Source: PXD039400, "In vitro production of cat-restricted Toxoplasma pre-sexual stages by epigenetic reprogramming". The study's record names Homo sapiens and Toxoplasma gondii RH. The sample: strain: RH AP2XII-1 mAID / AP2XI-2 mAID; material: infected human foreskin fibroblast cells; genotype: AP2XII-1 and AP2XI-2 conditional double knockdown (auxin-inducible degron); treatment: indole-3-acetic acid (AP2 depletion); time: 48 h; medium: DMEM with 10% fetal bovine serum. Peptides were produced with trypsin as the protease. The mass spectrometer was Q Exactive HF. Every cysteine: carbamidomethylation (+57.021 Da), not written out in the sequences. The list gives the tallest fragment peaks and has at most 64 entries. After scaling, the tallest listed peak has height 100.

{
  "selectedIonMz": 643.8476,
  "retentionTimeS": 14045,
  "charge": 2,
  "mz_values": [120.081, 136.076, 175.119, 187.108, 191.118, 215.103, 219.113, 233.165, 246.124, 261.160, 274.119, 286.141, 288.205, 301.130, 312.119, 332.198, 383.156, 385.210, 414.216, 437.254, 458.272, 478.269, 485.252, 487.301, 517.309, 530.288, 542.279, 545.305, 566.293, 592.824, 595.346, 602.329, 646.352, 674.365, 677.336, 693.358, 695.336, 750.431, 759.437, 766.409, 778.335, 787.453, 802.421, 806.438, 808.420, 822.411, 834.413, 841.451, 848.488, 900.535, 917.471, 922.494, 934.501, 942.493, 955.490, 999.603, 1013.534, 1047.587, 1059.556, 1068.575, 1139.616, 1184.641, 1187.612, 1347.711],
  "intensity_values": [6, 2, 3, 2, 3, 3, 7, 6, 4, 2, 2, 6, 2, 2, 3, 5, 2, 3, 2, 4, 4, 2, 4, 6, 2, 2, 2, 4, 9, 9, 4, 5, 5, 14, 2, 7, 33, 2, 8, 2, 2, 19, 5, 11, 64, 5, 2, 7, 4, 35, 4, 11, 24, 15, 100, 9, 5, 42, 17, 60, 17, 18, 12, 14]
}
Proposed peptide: FALFLEEVYR (confidence 99%)
Modifications: none; Theoretical neutral mass: 1285.6707 Da; Explained intensity: 46%; Bond coverage: 8 of 9; Protein match: Uncharacterized protein (BN1205_103660, V5B7N3)
Identified fragments: 175.12 y1 +R | 437.25 y3 +VY | 566.29 y4 +E | 695.34 y5 +E | 808.42 y6 +L | 955.49 y7 +F | 1068.58 y8 +L | 1139.62 y9 +A | 219.11 b2 +FA | 332.20 b3 +L | 191.12 a2 | 233.17 LF-CO internal | 261.16 LF internal | 120.08 imm(F) | 136.08 imm(Y)
Likely also present: EAEAAIYHLQLFEELR/3 at m/z 644.67, with 288.21 y2 | 693.36 y5 | 806.44 y6 | 934.50 y7 | 1047.59 y8 | 1184.64 y9 | 1347.71 y10